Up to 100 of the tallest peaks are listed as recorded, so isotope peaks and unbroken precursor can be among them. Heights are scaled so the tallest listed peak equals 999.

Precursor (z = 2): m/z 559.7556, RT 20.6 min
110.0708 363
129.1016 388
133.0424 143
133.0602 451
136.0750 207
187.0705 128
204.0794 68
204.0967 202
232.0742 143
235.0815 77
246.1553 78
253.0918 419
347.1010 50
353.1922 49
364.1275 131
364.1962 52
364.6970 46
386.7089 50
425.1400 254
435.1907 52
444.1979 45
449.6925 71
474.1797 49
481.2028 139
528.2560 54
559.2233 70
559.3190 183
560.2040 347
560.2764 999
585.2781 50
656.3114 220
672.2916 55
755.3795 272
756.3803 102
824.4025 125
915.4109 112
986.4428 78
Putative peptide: TAAHFGAVC[Carbamidomethyl]AN
Certainty: almost certain, 99%
Mods: carbamidomethylation on C9
Monoisotopic mass: 1117.4975 Da
Precursor mass error: -0.7 ppm
Intensity explained: 41%
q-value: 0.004
Fragment annotation: y1 (133.06), imm(H) (110.07), b8 (755.38), b7 (656.31), y2 (204.10), imm(C(cam)) (133.04), internal C[Carbamidomethyl]A (232.07), y3 (364.13), y2-NH3 (187.07), b9 (915.41), b8 isotope (756.38), b10 (986.44), internal C[Carbamidomethyl]A-CO (204.08), b5 (528.26), b6 (585.28), y3-NH3 (347.10)

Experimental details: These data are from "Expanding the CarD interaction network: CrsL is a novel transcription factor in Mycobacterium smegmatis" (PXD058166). The sample is from Mycolicibacterium smegmatis. Sample conditions: material: cells; genotype: ApeB-FLAG; treatment: anhydrotetracycline induction; dose: 10 ng/mL anhydrotetracycline; time: stationary phase (24 h); medium: Middlebrook 7H9 with 0.2% glycerol and 0.05% Tween 80; extract: anti-FLAG immunoprecipitation eluate. Proteolysis: trypsin. Measured on Orbitrap Fusion Lumos (HCD).